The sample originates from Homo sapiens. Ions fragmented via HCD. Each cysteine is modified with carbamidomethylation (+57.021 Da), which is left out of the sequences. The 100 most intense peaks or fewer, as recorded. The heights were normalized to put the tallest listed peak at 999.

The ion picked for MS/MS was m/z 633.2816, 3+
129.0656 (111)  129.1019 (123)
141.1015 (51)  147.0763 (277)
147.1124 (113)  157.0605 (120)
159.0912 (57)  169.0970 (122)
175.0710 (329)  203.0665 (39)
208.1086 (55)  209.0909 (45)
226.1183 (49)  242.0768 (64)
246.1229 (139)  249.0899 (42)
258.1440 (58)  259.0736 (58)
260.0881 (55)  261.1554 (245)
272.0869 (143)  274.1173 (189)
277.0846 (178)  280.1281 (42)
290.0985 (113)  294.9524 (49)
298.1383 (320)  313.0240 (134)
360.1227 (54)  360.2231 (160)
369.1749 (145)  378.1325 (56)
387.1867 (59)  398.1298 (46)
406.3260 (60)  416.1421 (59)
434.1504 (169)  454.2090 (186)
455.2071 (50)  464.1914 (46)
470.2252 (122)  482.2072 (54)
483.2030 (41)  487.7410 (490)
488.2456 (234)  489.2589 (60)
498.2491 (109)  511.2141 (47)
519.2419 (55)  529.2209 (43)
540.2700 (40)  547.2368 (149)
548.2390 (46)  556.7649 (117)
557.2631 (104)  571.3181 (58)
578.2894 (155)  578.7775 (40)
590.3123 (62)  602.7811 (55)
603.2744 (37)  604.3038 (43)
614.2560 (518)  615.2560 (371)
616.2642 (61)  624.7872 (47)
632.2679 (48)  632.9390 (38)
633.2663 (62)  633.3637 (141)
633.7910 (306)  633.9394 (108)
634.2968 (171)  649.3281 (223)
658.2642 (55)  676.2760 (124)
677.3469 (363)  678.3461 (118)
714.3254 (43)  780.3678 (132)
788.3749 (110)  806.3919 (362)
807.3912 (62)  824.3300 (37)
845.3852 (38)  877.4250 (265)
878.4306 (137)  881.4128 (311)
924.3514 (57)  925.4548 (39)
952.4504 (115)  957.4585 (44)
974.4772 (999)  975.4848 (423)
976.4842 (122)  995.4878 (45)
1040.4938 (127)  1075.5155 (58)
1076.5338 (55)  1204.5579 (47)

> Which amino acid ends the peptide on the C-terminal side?
It is lysine (K).

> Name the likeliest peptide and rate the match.
SSDSGIEM(ox)TPAESTEVNK - 0.99

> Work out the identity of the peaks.
129.1019 [y1-H2O], 141.1015 [internal-PA-CO], 147.0763 [a2], 147.1124 [y1], 157.0605 [b2-H2O], 169.0970 [internal-PA], 175.0710 [b2], 203.0665 [internal-SD], 242.0768 [internal-DSG-H2O], 249.0899 [internal-M(ox)T], 258.1440 [internal-SGI], 259.0736 [internal-EM(ox)-H2O], 260.0881 [internal-DSG], 261.1554 [y2], 272.0869 [b3-H2O], 277.0846 [internal-EM(ox)], 280.1281 [internal-PAE-H2O], 290.0985 [b3], 298.1383 [internal-PAE], 360.1227 [internal-EM(ox)T-H2O], 360.2231 [y3], 378.1325 [internal-EM(ox)T], 387.1867 [internal-SGIE], 416.1421 [b5-H2O], 434.1504 [b5], 487.7410 [y9++], 488.2456 [y9++ 13C], 519.2419 [a6], 529.2209 [b6-H2O], 547.2368 [b6], 548.2390 [b6 13C], 590.3123 [y5], 602.7811 [y11-H2O++], 603.2744 [y11-NH3++], 615.2560 [internal-PAESTE], 616.2642 [internal-PAESTE 13C], 658.2642 [b7-H2O], 676.2760 [b7], 677.3469 [y6], 678.3461 [y6 13C], 788.3749 [y7-H2O], 806.3919 [y7], 807.3912 [y7 13C], 877.4250 [y8], 878.4306 [y8 13C], 924.3514 [b9], 957.4585 [y9-NH3], 974.4772 [y9], 975.4848 [y9 13C], 976.4842 [y9 13C2], 1075.5155 [y10], 1204.5579 [y11-H2O]

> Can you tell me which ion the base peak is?
The ion at m/z 974.4772 is y9, corresponding to the last 9 residues (PAESTEVNK), charge 1+.

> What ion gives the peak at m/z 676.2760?
Peak m/z 676.2760 -> b7: the first 7 residues (SSDSGIE), charge 1+.

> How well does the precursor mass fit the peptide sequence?
The calculated m/z is 633.2826, so the error is -1.5 ppm.

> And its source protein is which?
Reticulon-1 (RTN1, Q16799), residues 163 to 180.